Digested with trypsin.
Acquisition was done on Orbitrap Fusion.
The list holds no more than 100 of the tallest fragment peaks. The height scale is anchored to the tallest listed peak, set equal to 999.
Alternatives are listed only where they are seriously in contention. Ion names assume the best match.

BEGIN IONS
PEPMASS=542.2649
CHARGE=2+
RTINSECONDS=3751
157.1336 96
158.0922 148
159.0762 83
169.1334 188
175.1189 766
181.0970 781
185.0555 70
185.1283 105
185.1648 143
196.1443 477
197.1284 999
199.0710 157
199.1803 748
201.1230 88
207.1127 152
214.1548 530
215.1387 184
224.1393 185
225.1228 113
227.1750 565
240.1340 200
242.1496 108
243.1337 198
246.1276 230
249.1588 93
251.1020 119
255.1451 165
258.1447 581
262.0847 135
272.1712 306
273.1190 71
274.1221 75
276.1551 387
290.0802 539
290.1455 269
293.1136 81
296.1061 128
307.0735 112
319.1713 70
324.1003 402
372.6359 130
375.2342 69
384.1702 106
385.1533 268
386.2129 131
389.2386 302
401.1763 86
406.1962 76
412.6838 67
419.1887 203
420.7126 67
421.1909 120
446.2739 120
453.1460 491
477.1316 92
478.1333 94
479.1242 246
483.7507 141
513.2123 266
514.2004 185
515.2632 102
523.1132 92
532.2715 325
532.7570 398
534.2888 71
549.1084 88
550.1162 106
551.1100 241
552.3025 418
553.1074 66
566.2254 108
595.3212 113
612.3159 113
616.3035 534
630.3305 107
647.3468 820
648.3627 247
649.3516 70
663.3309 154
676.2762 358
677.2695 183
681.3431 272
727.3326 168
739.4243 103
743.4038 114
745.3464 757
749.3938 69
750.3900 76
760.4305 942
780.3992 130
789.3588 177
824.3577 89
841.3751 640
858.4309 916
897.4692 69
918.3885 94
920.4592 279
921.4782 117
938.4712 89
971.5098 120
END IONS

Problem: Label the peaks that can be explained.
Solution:
760.43	y7
647.35	y6
175.12	y1
324.10	b2
920.46	y8
158.09	y1-NH3
296.11	a2
446.27	y4
743.40	y7-NH3
375.23	y3

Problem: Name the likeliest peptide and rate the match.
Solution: YC[Carbamidomethyl]INSASLR (probable)
Apparently also in the isolation window: QIC[Carbamidomethyl]EYLEK/2 at m/z 541.76, with b2 242.15, y2 276.16, y3 389.24, y4 552.30, y5 681.34, y6 841.38